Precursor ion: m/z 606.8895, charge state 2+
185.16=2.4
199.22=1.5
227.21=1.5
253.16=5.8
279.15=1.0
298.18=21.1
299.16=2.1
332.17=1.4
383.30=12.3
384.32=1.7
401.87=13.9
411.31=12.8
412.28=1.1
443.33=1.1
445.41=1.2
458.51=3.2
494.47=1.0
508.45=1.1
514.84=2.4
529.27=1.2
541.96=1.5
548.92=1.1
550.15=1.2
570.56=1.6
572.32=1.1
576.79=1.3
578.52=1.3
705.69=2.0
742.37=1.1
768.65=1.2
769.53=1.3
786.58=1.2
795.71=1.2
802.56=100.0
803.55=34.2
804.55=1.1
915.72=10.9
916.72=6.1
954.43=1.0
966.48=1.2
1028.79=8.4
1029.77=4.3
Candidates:
#1 LAIIPLFIGQK, 99%
Modifications: none
Error: +0.2 ppm
Backbone bonds with an ion: 4 of 10
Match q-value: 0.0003
From protein: SsrA-binding protein (smpB, Q601U1)
Species: Mesomycoplasma hyopneumoniae
Observed mass: 1211.764 Da
Residues the ladder does not order: L1-A2, L6-K11
Peak annotations: 185.16 b_2; 298.18 b_3; 383.30 a_4; 401.87 y_7++; 411.31 b_4; 412.28 b_4 M+1; 458.51 y_8++; 514.84 y_9++; 705.69 y_6; 802.56 y_7; 803.55 y_7 M+1; 915.72 y_8; 916.72 y_8 M+1; 1028.79 y_9; 1029.77 y_9 M+1

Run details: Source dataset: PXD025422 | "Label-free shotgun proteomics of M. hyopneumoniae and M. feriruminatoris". The study covers Mesomycoplasma hyopneumoniae 232 and Mycoplasma feriruminatoris. Experimental condition: strain: 232; material: cells; medium: Hayflick medium without glucose with 0.5% sodium pyruvate; time: 48 h growth. Digested with trypsin. MS instrument: LTQ Orbitrap Velos | fragmentation: CID. Fragments were measured at unit resolution, so match them within 0.5 m/z.